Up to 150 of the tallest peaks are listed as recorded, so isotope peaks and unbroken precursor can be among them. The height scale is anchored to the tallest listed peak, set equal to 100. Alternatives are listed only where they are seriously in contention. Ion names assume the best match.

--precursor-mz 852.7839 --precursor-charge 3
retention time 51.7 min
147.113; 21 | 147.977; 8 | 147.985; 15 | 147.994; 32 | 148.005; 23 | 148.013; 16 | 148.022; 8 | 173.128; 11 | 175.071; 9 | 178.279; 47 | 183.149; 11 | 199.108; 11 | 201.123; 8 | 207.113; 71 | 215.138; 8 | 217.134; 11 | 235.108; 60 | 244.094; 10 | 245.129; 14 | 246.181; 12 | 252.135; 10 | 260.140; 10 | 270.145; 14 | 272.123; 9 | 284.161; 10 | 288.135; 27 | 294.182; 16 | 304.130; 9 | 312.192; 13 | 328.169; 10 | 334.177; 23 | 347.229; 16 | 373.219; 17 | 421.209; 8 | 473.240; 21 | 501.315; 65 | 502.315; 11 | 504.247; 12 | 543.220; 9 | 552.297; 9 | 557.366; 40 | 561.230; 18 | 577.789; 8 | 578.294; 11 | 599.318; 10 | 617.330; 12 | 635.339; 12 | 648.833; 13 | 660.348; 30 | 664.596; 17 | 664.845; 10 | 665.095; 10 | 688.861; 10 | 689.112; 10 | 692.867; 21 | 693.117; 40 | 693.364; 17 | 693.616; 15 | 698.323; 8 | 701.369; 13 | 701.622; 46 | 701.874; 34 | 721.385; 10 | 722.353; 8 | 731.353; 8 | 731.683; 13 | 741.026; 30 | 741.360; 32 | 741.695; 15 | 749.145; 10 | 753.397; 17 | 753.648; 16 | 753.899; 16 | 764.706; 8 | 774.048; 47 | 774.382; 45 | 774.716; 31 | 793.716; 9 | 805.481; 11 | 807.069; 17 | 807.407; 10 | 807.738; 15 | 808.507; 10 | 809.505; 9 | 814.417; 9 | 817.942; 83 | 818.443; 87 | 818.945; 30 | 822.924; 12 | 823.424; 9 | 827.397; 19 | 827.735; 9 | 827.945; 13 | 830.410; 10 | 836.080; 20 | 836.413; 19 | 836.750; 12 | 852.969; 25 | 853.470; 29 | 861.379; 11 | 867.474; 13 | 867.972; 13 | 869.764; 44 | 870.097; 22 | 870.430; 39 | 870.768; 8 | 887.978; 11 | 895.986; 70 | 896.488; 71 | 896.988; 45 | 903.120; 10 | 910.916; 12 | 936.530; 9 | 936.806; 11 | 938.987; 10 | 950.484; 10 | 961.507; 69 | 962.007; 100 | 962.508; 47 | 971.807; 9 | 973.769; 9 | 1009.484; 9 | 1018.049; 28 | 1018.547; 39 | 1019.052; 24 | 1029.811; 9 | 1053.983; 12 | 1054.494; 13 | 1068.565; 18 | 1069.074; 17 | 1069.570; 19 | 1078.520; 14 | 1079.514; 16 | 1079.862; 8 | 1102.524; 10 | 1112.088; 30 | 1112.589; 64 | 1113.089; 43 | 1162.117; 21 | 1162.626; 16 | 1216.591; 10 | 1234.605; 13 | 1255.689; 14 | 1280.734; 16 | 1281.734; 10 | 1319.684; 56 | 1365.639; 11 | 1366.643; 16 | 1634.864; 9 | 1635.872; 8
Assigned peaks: y(1)+ +K (147.113), y(2)+ +V (246.181), y(3)+ +T (347.229), y(5)+ +PL (557.366), y(7)+ +FT (805.481), y(8)+ +M (936.530), y(15)+ (1634.864), y(15)++ (817.942), y(16)++ +V (867.474), y(17)++ +G (895.986), y(18)++ +M (961.507), y(19)++ +L (1018.049), y(20)++ +T (1068.565), y(21)++ +S (1112.088), b(2)+ +AY (235.108), b(3)+ +V (334.177), b(4)+ +S (421.209), b(6)+ +TL (635.339), b(5)-H2O+ (504.247), b(6)-H2O+ (617.330), a(2)+ (207.113), internal MGV (288.135), internal TPL-H2O (294.182), internal TPL (312.192), y(15)++ M+1 (818.443), y(15)++ M+2 (818.945), y(16)++ M+1 (867.972), y(17)++ M+1 (896.488), y(17)++ M+2 (896.988), y(18)++ M+1 (962.007), y(18)++ M+2 (962.508), y(19)++ M+1 (1018.547), y(19)++ M+2 (1019.052), y(20)++ M+1 (1069.074), y(20)++ M+2 (1069.570), y(21)++ M+1 (1112.589), y(21)++ M+2 (1113.089), y(15)+ M+1 (1635.872)
ID: AYVSTLMGVPGRTMGVMFTPLTVK, very high
Modifications: none
Formula: C115H190N28O31S3
Mass error: -0.6 ppm
Backbone bonds with an ion: 14 of 23
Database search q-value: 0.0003

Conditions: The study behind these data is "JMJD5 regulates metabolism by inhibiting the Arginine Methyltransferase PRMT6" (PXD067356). The study's record names Homo sapiens and Mus musculus. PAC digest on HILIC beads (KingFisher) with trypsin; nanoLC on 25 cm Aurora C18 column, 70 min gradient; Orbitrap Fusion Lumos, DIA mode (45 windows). Recorded for this sample: genotype: JMJD5 wild type. Protease used: trypsin. Mass spectrometer: Orbitrap Fusion Lumos. Fragmentation method: HCD.